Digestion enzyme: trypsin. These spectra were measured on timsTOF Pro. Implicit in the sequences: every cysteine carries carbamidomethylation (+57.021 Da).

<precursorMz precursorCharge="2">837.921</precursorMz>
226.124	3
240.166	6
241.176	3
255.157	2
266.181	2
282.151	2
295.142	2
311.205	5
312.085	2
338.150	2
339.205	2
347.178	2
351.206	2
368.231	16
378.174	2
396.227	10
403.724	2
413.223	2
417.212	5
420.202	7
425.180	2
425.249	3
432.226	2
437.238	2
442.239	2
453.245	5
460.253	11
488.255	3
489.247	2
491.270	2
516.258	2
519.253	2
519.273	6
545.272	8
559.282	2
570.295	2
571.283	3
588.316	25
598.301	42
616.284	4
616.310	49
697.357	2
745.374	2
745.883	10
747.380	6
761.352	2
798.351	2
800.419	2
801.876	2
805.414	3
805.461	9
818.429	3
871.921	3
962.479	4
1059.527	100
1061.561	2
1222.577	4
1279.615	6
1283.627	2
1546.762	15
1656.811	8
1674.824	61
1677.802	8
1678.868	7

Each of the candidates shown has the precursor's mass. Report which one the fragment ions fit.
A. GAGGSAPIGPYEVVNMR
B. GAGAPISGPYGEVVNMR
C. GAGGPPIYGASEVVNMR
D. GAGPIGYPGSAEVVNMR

Best fit: D
The matched b and y ions number 5 for A, 5 for B, 6 for C and 13 for D.

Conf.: 99%
Peak assignments: internal-AGPI (339.205), a5 (368.231), b5 (396.227), y3 (420.202), a6 (425.249), b6 (453.245), y4 (519.273), a7 (588.316), b7-H2O (598.301), b7 (616.310), y14²⁺ (745.374), y6 (747.380), y7-H2O (800.419), y7 (818.429), y9 (962.479), y10 (1059.527), y11 (1222.577), y12 (1279.615), y15 (1546.762), prec (1674.824)